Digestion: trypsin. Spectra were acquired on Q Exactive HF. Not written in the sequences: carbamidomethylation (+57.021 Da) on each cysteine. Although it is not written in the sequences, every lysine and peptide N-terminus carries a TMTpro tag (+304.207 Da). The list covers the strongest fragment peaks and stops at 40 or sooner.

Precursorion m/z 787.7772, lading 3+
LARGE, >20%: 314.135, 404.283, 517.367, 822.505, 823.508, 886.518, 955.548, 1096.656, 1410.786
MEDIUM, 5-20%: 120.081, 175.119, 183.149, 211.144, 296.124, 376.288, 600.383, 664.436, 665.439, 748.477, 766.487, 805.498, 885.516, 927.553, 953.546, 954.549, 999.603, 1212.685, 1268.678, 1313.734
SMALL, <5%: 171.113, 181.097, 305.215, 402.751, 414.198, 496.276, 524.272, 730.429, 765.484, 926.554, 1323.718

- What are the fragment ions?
  y1 = 175.119; y5 = 600.383; y8 = 885.516; b1 = 404.283; b2 = 517.367; b3 = 664.436; b4 = 765.484; b5 = 822.505; b6 = 953.546; a1 = 376.288; internal PTD-H2O = 296.124; internal PTD = 314.135; internal VGEQ = 414.198; internal PLVGE = 496.276; internal PTDPL = 524.272; immonium F = 120.081; tag ion = 305.215

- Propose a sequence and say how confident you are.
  {"VIFTGMPTDPLVGEQVVVR": "very high, 99%"}

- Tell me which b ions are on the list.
  b1, b2, b3, b4, b5 and b6.